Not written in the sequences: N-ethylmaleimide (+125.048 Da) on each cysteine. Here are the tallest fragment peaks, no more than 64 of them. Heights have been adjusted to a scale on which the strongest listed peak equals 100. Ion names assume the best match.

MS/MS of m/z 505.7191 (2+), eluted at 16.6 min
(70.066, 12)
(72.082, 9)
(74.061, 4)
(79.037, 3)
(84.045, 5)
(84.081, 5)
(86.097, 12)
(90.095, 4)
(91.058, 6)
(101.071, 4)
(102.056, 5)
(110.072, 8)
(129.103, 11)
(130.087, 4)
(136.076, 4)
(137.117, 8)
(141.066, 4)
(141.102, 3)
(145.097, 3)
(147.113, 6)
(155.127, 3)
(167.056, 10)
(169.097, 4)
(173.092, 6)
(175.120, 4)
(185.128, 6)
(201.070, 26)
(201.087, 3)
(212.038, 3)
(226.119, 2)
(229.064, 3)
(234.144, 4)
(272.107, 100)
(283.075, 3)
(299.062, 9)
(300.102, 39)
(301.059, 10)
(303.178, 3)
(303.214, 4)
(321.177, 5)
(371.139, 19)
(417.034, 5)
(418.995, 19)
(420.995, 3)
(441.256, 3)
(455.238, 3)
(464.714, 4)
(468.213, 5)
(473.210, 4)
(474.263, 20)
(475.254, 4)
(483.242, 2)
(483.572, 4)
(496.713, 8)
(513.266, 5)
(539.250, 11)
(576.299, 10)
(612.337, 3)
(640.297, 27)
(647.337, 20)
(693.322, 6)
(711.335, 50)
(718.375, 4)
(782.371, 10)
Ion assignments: {"74.06": "imm T", "84.08": "imm K-NH3", "129.10": "y1-H2O+", "130.09": "y1-NH3+", "145.10": "int. AT-CO", "147.11": "y1+", "173.09": "int. AT", "201.07": "a1+", "234.14": "y2+", "272.11": "a2+", "300.10": "b2+", "321.18": "y3+", "371.14": "b3+", "468.21": "y4+", "475.25": "y5-CH4SO+", "496.71": "prec-H2O++", "539.25": "y5+", "576.30": "y6-CH4SO+", "640.30": "y6+", "647.34": "y7-CH4SO+", "693.32": "y7-H2O+", "711.34": "y7+", "718.38": "y8-CH4SO+", "782.37": "y8+"}
Interpretation: CAATAM(+15.99)SSK
Confidence: 99%
Modifications: oxidation on M6
Calculated monoisotopic mass: 1009.4209 Da
Precursor error: +2.7 ppm
Matched intensity: 63%
Precursor neutral mass: 1009.424 Da

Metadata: Species: Drosophila melanogaster. Proteins were proteolysed with trypsin. The instrument in this experiment was Q Exactive Plus; ions were fragmented by HCD.